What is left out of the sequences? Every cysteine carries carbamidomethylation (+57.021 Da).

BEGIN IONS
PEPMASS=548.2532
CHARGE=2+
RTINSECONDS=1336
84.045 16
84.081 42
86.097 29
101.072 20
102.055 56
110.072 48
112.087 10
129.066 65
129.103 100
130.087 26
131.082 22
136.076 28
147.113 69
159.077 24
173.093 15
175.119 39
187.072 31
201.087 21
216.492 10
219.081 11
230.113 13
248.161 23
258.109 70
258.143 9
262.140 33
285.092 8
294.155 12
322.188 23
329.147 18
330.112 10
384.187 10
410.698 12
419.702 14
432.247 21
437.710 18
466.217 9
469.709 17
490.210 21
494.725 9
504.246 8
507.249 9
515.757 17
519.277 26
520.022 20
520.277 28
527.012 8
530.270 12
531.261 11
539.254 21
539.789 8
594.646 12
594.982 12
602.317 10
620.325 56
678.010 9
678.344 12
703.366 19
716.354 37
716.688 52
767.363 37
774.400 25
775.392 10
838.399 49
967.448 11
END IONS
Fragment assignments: y(1) +K 147.113; y(2) +D 262.140; y(4) +GL 432.247; y(5) +S 519.277; y(6) +T 620.325; y(7) +M(ox) 767.363; y(7)++ 384.187; y(8) +A 838.399; y(8)++ 419.702; y(9) +E 967.448; b(2) +AG 129.066; b(3) +E 258.109; b(4) +A 329.147; y(1)-H2O 129.103; y(1)-NH3 130.087; y(6)-H2O 602.317; y(7)-CH4SO 703.366; y(8)-CH4SO 774.400; y(8)-H2O++ 410.698; a(2) 101.072; a(3) 230.113; precursor-H2O++ 539.254; imm(E-H2O) 84.045; imm(K-NH3) 84.081; imm(L/I) 86.097; imm(E) 102.055
Best candidate: AGEAM(ox)TSGLDK, probability 99%
Mods: oxidation on M5 | Monoisotopic mass: 1094.4914 Da | Intensity explained: 56% | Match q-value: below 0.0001 | Protein: Uncharacterized protein (Esi_0009_0068, D8LTN6) | Residues whose order the peaks leave open: A1-G2, G8-L9

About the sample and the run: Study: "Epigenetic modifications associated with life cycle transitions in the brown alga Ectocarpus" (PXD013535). Taxon: Ectocarpus siliculosus. Recorded for this sample: strain: Ec32; material: histones from isolated nuclei; extract: acid-extracted histones, SDS-PAGE gel band, protease digest. Digest: trypsin. Instrument used: Q Exactive HF-X. Fragmentation used: HCD.